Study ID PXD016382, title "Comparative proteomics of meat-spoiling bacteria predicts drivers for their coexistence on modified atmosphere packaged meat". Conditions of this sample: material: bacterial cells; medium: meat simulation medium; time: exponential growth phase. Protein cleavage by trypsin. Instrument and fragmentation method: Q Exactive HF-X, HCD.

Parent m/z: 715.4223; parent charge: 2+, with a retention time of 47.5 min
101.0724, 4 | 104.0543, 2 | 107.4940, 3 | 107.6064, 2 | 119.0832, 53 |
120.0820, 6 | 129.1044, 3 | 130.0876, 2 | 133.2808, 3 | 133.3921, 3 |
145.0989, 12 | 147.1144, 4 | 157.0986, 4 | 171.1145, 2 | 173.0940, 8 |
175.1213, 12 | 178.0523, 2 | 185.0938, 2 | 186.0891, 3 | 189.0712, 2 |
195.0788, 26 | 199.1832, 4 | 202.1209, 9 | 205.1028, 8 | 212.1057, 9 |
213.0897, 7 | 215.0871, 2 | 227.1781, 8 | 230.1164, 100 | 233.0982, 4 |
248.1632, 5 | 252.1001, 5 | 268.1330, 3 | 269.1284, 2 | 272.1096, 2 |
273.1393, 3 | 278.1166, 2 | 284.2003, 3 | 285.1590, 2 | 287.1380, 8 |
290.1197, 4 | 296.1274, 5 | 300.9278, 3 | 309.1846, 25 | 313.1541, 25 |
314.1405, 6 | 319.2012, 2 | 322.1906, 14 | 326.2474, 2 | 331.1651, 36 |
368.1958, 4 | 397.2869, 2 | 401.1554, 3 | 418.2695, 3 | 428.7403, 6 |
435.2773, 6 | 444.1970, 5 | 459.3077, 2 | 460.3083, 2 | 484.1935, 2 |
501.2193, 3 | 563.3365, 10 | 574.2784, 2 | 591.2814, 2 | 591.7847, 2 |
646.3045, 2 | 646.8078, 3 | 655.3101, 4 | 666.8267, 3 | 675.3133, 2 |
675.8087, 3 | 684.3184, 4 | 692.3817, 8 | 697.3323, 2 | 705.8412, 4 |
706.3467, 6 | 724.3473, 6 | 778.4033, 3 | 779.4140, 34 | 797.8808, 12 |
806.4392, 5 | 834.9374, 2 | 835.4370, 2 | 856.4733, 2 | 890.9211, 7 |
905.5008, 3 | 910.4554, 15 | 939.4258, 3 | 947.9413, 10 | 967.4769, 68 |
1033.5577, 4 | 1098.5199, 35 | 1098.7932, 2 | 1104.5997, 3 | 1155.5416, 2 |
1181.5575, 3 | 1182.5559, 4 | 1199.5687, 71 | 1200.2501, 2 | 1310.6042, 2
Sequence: LLVAGAVGVTSDTVK
Reliability: 90%
PTMs: none | Molecular formula: C63H112N16O21 | Calculated monoisotopic mass: 1428.8188 Da | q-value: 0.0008
Ions assigned: 129.1044 y1-H2O, 130.0876 y1-NH3, 147.1144 y1, 199.1832 a2, 227.1781 b2, 326.2474 b3, 397.2869 b4, 806.4392 y8, 905.5008 y9, 1033.5577 y11, 1104.5997 y12
Probable co-eluting peptide: TQTMGMSEQIFR (2+), giving 175.1213 y1, 230.1164 b2, 322.1906 y2, 331.1651 b3, 435.2773 y3, 563.3365 y4, 692.3817 y5, 779.4140 y6, 910.4554 y7, 967.4769 y8, 1098.5199 y9, 1199.5687 y10